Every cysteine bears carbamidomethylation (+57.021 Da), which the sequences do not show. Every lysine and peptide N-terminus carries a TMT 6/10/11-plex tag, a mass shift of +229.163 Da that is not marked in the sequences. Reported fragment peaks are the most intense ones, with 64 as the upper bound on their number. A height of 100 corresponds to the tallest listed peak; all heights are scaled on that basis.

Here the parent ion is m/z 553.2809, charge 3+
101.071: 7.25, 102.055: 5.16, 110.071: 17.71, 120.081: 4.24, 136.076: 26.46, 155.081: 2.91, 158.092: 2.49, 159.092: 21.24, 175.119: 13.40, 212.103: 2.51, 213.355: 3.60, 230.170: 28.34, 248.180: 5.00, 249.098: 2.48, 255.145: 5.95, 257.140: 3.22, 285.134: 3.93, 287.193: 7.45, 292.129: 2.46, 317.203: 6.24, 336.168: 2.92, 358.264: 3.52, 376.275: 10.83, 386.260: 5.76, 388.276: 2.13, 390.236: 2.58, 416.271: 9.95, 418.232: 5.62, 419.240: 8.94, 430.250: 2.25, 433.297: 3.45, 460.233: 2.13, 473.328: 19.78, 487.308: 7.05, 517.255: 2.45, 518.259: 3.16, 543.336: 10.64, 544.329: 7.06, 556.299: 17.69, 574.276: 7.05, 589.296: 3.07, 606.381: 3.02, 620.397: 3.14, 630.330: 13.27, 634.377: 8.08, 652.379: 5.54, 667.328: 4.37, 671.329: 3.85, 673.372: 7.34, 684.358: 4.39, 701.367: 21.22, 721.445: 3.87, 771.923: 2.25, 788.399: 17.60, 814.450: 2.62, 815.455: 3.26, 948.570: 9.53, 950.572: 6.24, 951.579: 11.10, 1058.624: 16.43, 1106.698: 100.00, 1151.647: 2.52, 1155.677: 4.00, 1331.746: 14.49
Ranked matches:
1. SVQEDWQHFPR (confidence 0.99)
Modified residues: only the fixed ones
Chemical formula: C72[13C]4H109N20[15N]O21
Explained intensity: 33%
Species: Homo sapiens
Order taken from the database: F9-P10
Fragment assignments: imm. Q = 101.071; imm. E = 102.055; imm. H = 110.071; imm. F = 120.081; y1-NH3 = 158.092; imm. W = 159.092; y1 = 175.119; cleaved tag = 230.170; y2-NH3 = 255.145; b1 = 317.203; a2 = 388.276; b2 = 416.271; y3 = 419.240; b3 = 544.329; y4 = 556.299; y5-NH3 = 667.328; b4 = 673.372; y5 = 684.358; b5 = 788.399

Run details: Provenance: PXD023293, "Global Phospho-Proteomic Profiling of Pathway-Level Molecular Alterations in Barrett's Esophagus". The sample was sourced from Homo sapiens. Digested with trypsin. MS instrument: Q Exactive HF-X. Charge deconvolution was applied to those fragments whose charge was readable.